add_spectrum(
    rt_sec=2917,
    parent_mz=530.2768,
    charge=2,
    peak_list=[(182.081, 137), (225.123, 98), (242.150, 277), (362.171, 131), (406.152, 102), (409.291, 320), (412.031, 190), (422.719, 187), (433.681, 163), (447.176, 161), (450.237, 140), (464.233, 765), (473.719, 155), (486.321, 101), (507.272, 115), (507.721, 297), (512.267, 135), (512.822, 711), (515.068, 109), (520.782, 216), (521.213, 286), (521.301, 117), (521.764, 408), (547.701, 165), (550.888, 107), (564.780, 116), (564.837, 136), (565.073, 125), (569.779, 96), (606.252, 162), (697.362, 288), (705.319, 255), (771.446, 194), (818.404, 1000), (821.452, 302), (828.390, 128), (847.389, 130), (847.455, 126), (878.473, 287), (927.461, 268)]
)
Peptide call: LQIVHETGY, probability 99%
Chemical formula: C48H74N12O15
Monoisotopic mass: 1058.5397 Da
Cleavages seen: 5 of 8
Protein match: Krueppel-like factor 6 (KLF6, Q99612)
Position in protein: 13-21
Matched peaks: 182.081 is y(1)+, 225.123 is b(2)-NH3+, 242.150 is b(2)+, 521.764 is prec-NH3++, 606.252 is y(5)+, 705.319 is y(6)+, 818.404 is y(7)+, 821.452 is b(7)+, 878.473 is b(8)+

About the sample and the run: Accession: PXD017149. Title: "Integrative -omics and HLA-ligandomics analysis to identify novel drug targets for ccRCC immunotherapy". Origin (species): Homo sapiens. HLA class I (W6/32) and class II (Tü39, L243) peptide complexes immunoaffinity purified from tissue; peptides analysed by reversed-phase nanoLC-MS/MS on LTQ Orbitrap, five technical replicates per sample; Proteome Discoverer search, unspecific cleavage, 5% FDR. These are peptides measured without any protease digest. Acquisition details: instrument LTQ Orbitrap, fragmentation CID.